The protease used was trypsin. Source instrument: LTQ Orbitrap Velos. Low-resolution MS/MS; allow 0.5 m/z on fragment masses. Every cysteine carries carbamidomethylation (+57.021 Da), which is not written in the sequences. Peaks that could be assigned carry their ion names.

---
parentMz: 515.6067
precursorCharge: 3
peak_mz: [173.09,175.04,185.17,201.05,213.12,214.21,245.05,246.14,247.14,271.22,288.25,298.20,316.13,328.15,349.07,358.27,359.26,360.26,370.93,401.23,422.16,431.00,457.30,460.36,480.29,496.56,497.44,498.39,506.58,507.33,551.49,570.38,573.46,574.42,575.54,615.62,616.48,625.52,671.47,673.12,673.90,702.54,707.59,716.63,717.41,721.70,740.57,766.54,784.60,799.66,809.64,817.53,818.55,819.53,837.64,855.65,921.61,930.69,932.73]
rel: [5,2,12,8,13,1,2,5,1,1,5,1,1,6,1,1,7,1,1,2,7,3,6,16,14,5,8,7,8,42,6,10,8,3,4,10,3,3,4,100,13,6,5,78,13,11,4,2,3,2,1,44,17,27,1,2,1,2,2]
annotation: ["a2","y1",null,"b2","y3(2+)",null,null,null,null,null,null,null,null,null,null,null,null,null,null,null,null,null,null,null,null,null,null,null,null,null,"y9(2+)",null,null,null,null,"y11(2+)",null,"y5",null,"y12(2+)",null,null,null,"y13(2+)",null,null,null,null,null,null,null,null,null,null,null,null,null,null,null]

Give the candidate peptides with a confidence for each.
ISDGAYEIALSHIR (99%)

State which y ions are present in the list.
y1, y3, y5, y9, y11, y12 and y13.

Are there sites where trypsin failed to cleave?
No site was missed.

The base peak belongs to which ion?
The m/z 673.12 peak is y12(2+), meaning the last 12 residues (DGAYEIALSHIR), charge 2+.

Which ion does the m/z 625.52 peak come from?
At m/z 625.52: y5, corresponding to the last 5 residues (LSHIR), charge 1+.